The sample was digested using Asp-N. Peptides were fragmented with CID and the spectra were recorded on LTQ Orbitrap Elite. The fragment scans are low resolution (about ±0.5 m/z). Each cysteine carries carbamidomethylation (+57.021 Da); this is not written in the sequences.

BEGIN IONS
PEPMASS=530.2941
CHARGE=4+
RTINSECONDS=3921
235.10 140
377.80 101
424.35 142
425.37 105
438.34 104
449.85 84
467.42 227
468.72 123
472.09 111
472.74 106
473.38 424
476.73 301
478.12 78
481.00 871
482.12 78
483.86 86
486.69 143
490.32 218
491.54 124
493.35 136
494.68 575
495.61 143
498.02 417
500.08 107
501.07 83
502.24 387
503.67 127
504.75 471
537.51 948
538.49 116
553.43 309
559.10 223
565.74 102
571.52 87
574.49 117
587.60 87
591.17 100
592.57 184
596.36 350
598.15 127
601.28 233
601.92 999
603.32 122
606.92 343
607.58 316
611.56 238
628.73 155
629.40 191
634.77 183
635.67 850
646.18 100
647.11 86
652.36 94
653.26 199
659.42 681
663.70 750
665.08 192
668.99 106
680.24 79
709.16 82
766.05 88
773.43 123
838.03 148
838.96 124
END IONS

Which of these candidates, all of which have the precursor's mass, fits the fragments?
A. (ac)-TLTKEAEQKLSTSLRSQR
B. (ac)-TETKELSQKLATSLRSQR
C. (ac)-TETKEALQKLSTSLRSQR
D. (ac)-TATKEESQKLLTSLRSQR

D; (ac)-TATKEESQKLLTSLRSQR. Match counts for b and y ions: 10 for A, 4 for B, 9 for C and 13 for D.

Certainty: very strong, 99%
Annotation: 537.51: y9(2+), 481.00: y8(2+), 635.67: y16(3+), 659.42: y5, 601.28: y10(2+), 838.03: y14(2+), 773.43: y13(2+), 709.16: y12(2+)